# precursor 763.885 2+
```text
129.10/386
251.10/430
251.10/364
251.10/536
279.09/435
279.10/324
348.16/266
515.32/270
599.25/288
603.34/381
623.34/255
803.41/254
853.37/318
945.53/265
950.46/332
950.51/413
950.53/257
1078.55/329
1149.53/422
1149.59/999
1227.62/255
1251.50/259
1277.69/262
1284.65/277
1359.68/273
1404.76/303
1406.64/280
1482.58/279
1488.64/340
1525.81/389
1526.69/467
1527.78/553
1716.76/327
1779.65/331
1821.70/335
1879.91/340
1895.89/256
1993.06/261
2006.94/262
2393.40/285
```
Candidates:
1) DYVAQFEASALGKQ [0.90]
Mods: none
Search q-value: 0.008
Protein match: Apolipoprotein A-I (APOA1, P15497)
Protein's organism: Bos taurus
Neutral mass: 1525.755 Da
Stretches of unproven order: D1-Y2, F6-E7, S9-Q14
Labelled peaks:
* 603.34 = y6+
* 950.51 = y9+
* 1078.55 = y10+
* 1149.59 = y11+
* 279.10 = b2+
* 853.37 = b7+
* 251.10 = a2+

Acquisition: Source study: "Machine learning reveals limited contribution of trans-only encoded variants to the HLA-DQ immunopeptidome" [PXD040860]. The analysed material came from Homo sapiens. Conditions of this sample: run type: fraction series; strain: IHW09072; material: HLA-homozygous B lymphoblastoid cells; medium: RPMI with 15% fetal bovine serum and sodium pyruvate; extract: HLA-DQ-bound peptides (SPVL3 antibody affinity eluate); fraction: RP-HPLC fraction 22. A protease was not used on the sample before the peptides were measured. Spectra from TripleTOF 5600.